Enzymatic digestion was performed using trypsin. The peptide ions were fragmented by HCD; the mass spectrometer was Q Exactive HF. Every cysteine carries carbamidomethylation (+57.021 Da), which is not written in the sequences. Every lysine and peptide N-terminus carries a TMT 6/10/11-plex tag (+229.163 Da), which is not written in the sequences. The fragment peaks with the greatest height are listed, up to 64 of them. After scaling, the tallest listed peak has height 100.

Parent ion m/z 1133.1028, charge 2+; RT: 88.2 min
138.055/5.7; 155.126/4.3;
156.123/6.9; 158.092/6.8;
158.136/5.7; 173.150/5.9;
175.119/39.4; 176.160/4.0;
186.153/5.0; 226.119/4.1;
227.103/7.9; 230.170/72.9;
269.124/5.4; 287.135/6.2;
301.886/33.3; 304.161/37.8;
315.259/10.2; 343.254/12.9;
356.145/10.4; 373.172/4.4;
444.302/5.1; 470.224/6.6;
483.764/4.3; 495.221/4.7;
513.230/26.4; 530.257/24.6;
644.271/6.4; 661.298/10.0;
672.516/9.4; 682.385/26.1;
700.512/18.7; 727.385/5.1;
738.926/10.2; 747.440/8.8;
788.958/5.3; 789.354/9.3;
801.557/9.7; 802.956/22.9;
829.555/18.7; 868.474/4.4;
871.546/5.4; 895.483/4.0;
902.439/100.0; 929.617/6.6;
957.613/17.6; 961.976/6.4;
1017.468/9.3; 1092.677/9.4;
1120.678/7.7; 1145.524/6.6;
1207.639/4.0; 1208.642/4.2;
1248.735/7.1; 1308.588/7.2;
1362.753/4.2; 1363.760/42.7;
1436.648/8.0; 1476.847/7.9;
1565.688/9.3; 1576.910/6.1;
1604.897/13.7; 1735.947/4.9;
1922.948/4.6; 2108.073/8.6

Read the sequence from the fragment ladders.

Precursor m/z 1133.1028, charge 2+, neutral mass 2264.191 Da.

y series, read from the C-terminus, beginning at water plus a proton (19.018):
y1 175.119: +156.101 = R
y2 304.161: +129.042 = E
y4 530.257: +226.096 = tentatively E + P, order unknown
y5 661.298: +131.041 = M
y6 789.354: +128.056 = Q
y7 902.439: +113.085 = L/I
y8 1017.468: +115.029 = D
y9 1145.524: +128.056 = Q
y10 1308.588: +163.064 = Y
y11 1436.648: +128.060 = Q
y12 1565.688: +129.040 = E
y13 1922.948: +357.260 = K(+229.16)
From the last y ion to the whole peptide (MH+): 342.25 = L/I with the terminal +229.16

b series read N-terminus first; origin at a proton (1.007):
b1 343.254: +342.247 = L/I with the terminal +229.16
b2 700.512: +357.258 = K(+229.16)
b3 829.555: +129.043 = E
b4 957.613: +128.058 = Q
b5 1120.678: +163.065 = Y
b6 1248.735: +128.057 = Q
b7 1363.760: +115.025 = D
b8 1476.847: +113.087 = L/I
b9 1604.897: +128.050 = Q
b10 1735.947: +131.050 = M

Putting the steps together: LKEQYQDLQM(226.096 Da)ER. This is not a full sequence. I and L are not distinguished.

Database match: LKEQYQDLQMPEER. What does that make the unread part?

The gap of 226.096 is PE, calculated 226.095.
Total: 2264.188 Da calculated, 2264.191 Da from the precursor.

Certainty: 99%
Assignments: {"y1": 175.119, "y2": 304.161, "y4": 530.257, "y5": 661.298, "y6": 789.354, "y7": 902.439, "y8": 1017.468, "y9": 1145.524, "y10": 1308.588, "y11": 1436.648, "y12": 1565.688, "y13": 1922.948, "y13++": 961.976, "b1": 343.254, "b2": 700.512, "b3": 829.555, "b4": 957.613, "b5": 1120.678, "b6": 1248.735, "b7": 1363.760, "b7++": 682.385, "b8": 1476.847, "b8++": 738.926, "b9": 1604.897, "b9++": 802.956, "b10": 1735.947, "b10++": 868.474, "y1-NH3": 158.092, "y2-NH3": 287.135, "y4-NH3": 513.230, "y5-NH3": 644.271, "a1": 315.259, "a2": 672.516, "a3": 801.557, "a4": 929.617, "a5": 1092.677, "a9": 1576.910, "internal-PE": 227.103, "internal-PEE": 356.145, "whole tag": 230.170}